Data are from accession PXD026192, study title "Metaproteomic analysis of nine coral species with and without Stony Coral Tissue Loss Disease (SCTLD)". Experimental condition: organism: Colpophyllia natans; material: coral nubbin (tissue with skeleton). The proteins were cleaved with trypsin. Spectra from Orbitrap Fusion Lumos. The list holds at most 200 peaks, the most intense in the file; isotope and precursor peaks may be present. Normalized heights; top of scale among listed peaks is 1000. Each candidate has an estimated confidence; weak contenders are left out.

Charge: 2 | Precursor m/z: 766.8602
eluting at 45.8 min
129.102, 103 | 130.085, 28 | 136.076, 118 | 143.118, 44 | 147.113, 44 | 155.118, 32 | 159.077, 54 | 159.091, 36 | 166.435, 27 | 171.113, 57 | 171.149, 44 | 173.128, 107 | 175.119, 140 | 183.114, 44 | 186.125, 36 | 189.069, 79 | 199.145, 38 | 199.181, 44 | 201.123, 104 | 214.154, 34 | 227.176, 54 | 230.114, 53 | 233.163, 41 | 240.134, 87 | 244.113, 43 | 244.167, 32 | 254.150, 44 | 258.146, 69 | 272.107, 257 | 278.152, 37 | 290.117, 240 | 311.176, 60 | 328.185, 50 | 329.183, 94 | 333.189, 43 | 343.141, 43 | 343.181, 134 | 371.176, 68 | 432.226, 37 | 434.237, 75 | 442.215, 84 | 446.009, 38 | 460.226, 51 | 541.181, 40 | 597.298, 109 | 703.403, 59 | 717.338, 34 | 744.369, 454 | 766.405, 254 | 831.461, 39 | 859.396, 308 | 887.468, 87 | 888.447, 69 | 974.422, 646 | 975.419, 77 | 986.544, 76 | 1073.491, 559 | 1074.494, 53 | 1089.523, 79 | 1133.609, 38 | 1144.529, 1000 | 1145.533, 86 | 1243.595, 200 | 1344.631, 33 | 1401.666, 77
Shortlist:
1) MGTVAVDDFYTGTR (99%)
Formula: C66H101N17O23S | Share of listed intensity explained: 74% | Precursor neutral mass: 1531.706 Da | Termini: one end was not made by the enzyme
Fragment annotation:
immonium Y 136.076
internal VA-CO 143.118
internal GT 159.077
internal VA 171.113
internal TV-CO 173.128
y1 175.119
internal TV-H2O 183.114
b2 189.069
internal TV 201.123
internal GTV-H2O 240.134
internal GTV 258.146
b3-H2O 272.107
b3 290.117
internal GTVA 329.183
y3 333.189
b4-H2O 371.176
a5 432.226
y4 434.237
b5-H2O 442.215
b5 460.226
y5 597.298
y6 744.369
y7 859.396
y8 974.422
y8 M+1 975.419
y9 1073.491
y9 M+1 1074.494
y10 1144.529
y10 M+1 1145.533
y11 1243.595
y13 1401.666